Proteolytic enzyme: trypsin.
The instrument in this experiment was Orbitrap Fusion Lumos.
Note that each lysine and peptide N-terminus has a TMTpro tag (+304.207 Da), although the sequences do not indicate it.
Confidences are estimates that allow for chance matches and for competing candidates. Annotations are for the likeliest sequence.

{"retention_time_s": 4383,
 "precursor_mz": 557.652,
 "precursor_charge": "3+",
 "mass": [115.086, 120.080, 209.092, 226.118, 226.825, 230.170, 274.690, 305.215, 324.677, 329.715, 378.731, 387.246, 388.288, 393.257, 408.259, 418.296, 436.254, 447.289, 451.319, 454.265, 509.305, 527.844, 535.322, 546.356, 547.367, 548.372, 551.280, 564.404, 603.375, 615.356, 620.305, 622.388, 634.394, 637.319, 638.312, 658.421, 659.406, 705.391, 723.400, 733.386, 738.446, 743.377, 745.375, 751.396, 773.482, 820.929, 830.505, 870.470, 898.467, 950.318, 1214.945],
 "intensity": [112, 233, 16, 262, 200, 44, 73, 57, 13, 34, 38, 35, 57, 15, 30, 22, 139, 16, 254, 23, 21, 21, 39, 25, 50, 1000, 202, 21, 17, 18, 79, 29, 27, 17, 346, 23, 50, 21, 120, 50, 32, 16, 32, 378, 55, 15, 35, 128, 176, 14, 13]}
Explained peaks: 451.319 = y1 +K, 548.372 = y2 +P, 274.690 = y2^2, 773.482 = y4 +PQ, 387.246 = y4^2, 436.254 = b1 +M, 551.280 = b2 +N[Deamidated], 638.312 = b3 +S, 751.396 = b4 +L, 898.467 = b5 +F, 658.421 = y3-18, 659.406 = y3-17, 378.731 = y4-17^2, 620.305 = b3-18, 733.386 = b4-18, 408.259 = a1, 723.400 = a4, 870.470 = a5, 226.118 = PQ internal, 120.080 = immonium F, 305.215 = cleaved tag
Candidate: MN[Deamidated]SLFPQPK - almost certain, 99%
Modified residues: deamidation on N2; Chemical formula: C64[13C]14H125N13[15N]4O20S; Calculated monoisotopic mass: 1669.9359 Da; Backbone bonds with an ion: 7 of 8; Protein: Fibronectin type-III domain-containing protein (Bd3610, Q6MHD9); Taxon: Bdellovibrio bacteriovorus; Observed mass: 1669.934 Da; Residues whose order the peaks leave open: P6-Q7